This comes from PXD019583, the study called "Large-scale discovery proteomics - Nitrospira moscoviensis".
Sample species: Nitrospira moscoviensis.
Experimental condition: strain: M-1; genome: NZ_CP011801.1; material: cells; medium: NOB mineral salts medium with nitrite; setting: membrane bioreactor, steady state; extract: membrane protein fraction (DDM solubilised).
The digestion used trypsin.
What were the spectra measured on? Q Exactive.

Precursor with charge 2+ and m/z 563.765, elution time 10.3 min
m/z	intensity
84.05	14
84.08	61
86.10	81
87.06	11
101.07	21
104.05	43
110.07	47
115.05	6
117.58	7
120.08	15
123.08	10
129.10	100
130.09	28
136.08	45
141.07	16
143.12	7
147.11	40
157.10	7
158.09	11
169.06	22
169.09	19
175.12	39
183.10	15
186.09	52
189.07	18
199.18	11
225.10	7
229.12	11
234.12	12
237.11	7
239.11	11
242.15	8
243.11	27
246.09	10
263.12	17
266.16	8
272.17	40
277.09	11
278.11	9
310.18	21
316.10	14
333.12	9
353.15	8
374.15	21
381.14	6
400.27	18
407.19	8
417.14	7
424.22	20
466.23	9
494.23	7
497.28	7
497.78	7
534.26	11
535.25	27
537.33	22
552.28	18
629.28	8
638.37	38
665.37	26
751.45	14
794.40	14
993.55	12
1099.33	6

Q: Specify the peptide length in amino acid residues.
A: 9 residues long.

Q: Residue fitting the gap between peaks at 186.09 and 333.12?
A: For a gap of 147.03, the match is methionine (M) with oxidation, with residue mass 147.04.

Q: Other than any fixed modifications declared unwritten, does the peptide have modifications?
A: Yes. To report: oxidation on M3.

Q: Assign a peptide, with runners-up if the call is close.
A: ANM(ox)EIQNYK
Confidence: 0.99
Competing matches: none found

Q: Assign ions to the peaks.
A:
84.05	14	imm E-H2O
84.08	61	imm K-NH3
86.10	81	imm L/I
87.06	11	imm N
101.07	21	imm Q
104.05	43	imm M
110.07	47	?
115.05	6	?
117.58	7	?
120.08	15	?
123.08	10	?
129.10	100	y1-H2O
130.09	28	y1-NH3
136.08	45	imm Y
141.07	16	?
143.12	7	?
147.11	40	y1
157.10	7	?
158.09	11	a2
169.06	22	b2-NH3
169.09	19	?
175.12	39	?
183.10	15	?
186.09	52	b2
189.07	18	?
199.18	11	?
225.10	7	?
229.12	11	?
234.12	12	?
237.11	7	?
239.11	11	?
242.15	8	?
243.11	27	?
246.09	10	?
263.12	17	?
266.16	8	?
272.17	40	?
277.09	11	?
278.11	9	?
310.18	21	y2
316.10	14	b3-NH3
333.12	9	b3
353.15	8	?
374.15	21	?
381.14	6	?
400.27	18	?
407.19	8	y3-NH3
417.14	7	?
424.22	20	y3
466.23	9	?
494.23	7	?
497.28	7	?
497.78	7	?
534.26	11	y4-H2O
535.25	27	y4-NH3
537.33	22	?
552.28	18	y4
629.28	8	?
638.37	38	?
665.37	26	y5
751.45	14	?
794.40	14	y6
993.55	12	?
1099.33	6	?

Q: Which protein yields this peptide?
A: Uncharacterized protein (NITMOv2_1002, A0A0K2G9A6), residues 37 to 45.

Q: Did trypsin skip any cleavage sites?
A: Missed sites: 0.

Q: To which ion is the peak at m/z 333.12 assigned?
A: m/z: 333.12 | Ion: b3 | Description: the first 3 residues (ANM), charge 1+

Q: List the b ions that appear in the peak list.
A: b2 and b3.